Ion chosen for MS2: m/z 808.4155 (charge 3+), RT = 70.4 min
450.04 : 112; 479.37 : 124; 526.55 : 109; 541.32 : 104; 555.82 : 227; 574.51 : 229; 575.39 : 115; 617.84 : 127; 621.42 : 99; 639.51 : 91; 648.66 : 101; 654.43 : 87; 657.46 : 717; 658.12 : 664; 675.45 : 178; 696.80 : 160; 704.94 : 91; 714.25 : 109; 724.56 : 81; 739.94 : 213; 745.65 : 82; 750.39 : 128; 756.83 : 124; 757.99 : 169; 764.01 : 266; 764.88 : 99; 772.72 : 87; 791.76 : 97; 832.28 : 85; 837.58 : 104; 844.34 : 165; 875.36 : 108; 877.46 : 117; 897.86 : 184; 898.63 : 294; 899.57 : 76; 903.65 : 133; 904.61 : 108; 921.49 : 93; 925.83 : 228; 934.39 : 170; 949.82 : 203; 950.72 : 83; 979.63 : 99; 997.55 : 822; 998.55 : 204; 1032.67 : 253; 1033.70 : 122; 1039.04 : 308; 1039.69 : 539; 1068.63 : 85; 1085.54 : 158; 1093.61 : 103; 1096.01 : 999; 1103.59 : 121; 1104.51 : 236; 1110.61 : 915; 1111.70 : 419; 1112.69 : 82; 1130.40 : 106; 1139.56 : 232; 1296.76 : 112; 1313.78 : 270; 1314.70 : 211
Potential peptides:
  [Carbamidomethyl]-VPTADLEDVLPLAEDITNILSK, 25%
  VPTAD[Carbamidomethyl]LEDVLPLAEDITNILSK, 10%
  none of these, 65%
Observed mass: 2422.225 Da
Interpreted peaks for the leading candidate:
450.04 : 112 none; 479.37 : 124 none; 526.55 : 109 none; 541.32 : 104 b5; 555.82 : 227 none; 574.51 : 229 y5; 575.39 : 115 y5 M+1; 617.84 : 127 none; 621.42 : 99 none; 639.51 : 91 none; 648.66 : 101 none; 654.43 : 87 b6; 657.46 : 717 y12^2; 658.12 : 664 none; 675.45 : 178 y6; 696.80 : 160 none; 704.94 : 91 none; 714.25 : 109 y13^2; 724.56 : 81 none; 739.94 : 213 none; 745.65 : 82 none; 750.39 : 128 none; 756.83 : 124 none; 757.99 : 169 none; 764.01 : 266 none; 764.88 : 99 none; 772.72 : 87 none; 791.76 : 97 none; 832.28 : 85 none; 837.58 : 104 none; 844.34 : 165 none; 875.36 : 108 none; 877.46 : 117 none; 897.86 : 184 none; 898.63 : 294 none; 899.57 : 76 none; 903.65 : 133 y8; 904.61 : 108 none; 921.49 : 93 none; 925.83 : 228 b17^2; 934.39 : 170 none; 949.82 : 203 none; 950.72 : 83 none; 979.63 : 99 none; 997.55 : 822 b9; 998.55 : 204 b9 M+1; 1032.67 : 253 y9; 1033.70 : 122 y9 M+1; 1039.04 : 308 b19^2; 1039.69 : 539 none; 1068.63 : 85 none; 1085.54 : 158 y20^2 or y10-H2O; 1093.61 : 103 none; 1096.01 : 999 b20^2; 1103.59 : 121 y10; 1104.51 : 236 none; 1110.61 : 915 b10; 1111.70 : 419 b10 M+1; 1112.69 : 82 none; 1130.40 : 106 none; 1139.56 : 232 none; 1296.76 : 112 none; 1313.78 : 270 y12; 1314.70 : 211 y12 M+1

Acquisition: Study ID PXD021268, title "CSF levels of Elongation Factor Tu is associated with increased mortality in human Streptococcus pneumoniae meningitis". Organism(s): Homo sapiens. The sample: material: cerebrospinal fluid; clinical group: pneumococcal meningitis; time: hospital admission, before antibiotics. The digest was prepared with trypsin. MS instrument: LTQ Orbitrap | fragmentation: CID. MS2 resolution: low (0.5 m/z tolerance).